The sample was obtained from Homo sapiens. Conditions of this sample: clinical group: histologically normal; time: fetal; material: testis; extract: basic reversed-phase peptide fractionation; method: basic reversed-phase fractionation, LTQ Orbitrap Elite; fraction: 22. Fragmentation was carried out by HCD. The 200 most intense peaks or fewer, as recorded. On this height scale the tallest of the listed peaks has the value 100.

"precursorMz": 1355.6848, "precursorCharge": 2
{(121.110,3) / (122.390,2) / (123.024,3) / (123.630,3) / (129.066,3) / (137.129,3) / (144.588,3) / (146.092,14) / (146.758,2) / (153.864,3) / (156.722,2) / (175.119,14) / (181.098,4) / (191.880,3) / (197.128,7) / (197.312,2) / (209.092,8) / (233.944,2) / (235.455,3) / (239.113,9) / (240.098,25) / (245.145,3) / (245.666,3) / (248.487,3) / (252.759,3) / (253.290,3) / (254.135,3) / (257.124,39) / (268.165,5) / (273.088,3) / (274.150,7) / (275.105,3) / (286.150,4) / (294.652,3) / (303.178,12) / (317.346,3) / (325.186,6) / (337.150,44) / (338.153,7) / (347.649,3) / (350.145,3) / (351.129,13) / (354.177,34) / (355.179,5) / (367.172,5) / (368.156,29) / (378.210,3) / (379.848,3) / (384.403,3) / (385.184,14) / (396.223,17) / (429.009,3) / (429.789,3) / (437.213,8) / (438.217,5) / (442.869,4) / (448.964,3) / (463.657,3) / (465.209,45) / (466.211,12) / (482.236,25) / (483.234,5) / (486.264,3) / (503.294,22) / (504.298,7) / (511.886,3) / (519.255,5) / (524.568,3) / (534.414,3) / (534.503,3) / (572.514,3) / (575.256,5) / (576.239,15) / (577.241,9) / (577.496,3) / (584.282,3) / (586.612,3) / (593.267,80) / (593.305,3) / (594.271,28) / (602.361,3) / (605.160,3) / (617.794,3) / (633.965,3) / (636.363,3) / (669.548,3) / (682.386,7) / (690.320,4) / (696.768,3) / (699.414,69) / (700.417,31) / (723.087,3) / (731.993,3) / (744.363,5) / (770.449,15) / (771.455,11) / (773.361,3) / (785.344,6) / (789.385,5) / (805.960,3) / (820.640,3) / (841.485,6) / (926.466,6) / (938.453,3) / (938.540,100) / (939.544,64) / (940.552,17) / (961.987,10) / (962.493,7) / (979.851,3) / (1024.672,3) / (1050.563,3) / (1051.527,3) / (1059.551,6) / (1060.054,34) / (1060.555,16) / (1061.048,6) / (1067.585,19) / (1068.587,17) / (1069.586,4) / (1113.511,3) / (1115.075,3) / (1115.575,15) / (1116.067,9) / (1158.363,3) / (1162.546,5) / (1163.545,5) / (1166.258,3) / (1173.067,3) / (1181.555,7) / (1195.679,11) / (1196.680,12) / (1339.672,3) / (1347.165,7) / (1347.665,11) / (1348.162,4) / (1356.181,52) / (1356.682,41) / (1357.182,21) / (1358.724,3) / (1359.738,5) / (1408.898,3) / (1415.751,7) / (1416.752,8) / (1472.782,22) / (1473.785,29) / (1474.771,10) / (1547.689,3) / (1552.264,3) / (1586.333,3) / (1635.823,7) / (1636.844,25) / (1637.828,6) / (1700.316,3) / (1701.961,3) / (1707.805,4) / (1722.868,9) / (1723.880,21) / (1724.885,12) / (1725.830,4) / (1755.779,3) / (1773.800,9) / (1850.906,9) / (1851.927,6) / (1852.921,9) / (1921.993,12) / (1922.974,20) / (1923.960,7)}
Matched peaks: 175.119 is y1 +R, 303.178 is y2 +Q, 503.294 is y4 +SI, 602.361 is y5 +V, 699.414 is y6 +P, 770.449 is y7 +A, 841.485 is y8 +A, 938.540 is y9 +P, 1067.585 is y10 +E, 1195.679 is y11 +K, 1415.751 is y13 +GY, 1472.782 is y14 +G, 1722.868 is y16 +SY, 1921.993 is y18 +AQ, 1059.551 is y20^2 +PV, 209.092 is b2 +[-17.0265]-QP, 337.150 is b3 +Q, 465.209 is b4 +Q, 593.267 is b5 +Q, 690.320 is b6 +P, 789.385 is b7 +V, 286.150 is y2-NH3, 486.264 is y4-NH3, 682.386 is y6-NH3, 1050.563 is y10-NH3, 1115.075 is y21-NH3^2, 575.256 is b5-H2O, 576.239 is b5-NH3, 1755.779 is b16-NH3, 181.098 is a2, 437.213 is a4, 1347.165 is parent-NH3^2, 197.128 is internal PV, 257.124 is internal QQ, 268.165 is internal PVA, 325.186 is internal QPV, 354.177 is internal PQQ, 385.184 is internal QQQ, 396.223 is internal QPVA, 482.236 is internal PQQQ, 338.153 is b3 isotope, 355.179 is internal PQQ isotope, 438.217 is a4 isotope, 466.211 is b4 isotope, 504.298 is y4 isotope, 577.241 is b5-NH3 isotope, 594.271 is b5 isotope, 700.417 is y6 isotope, 771.455 is y7 isotope, 939.544 is y9 isotope, 940.552 is y9 2nd isotope, 1068.587 is y10 isotope, 1069.586 is y10 2nd isotope, 1196.680 is y11 isotope, 1347.665 is parent-NH3^2 isotope, 1348.162 is parent-NH3^2 2nd isotope, 1416.752 is y13 isotope, 1473.785 is y14 isotope
Best hit: [-17.0265]-QPQQQPVAQSYGGYKEPAAPVSIQR, 99%
PTMs: cyclisation to pyroglutamate on the N-terminus; Formula: C120H184N34O38; Error: +1.5 ppm; Protein: LIM and SH3 domain protein 1 (LASP1, Q14847); Protein positions: 173-197; Precursor neutral mass: 2709.355 Da; Residues the ladder does not order: Q1-P2, A8-Q9, S10-Y11, G13-Y14, S22-I23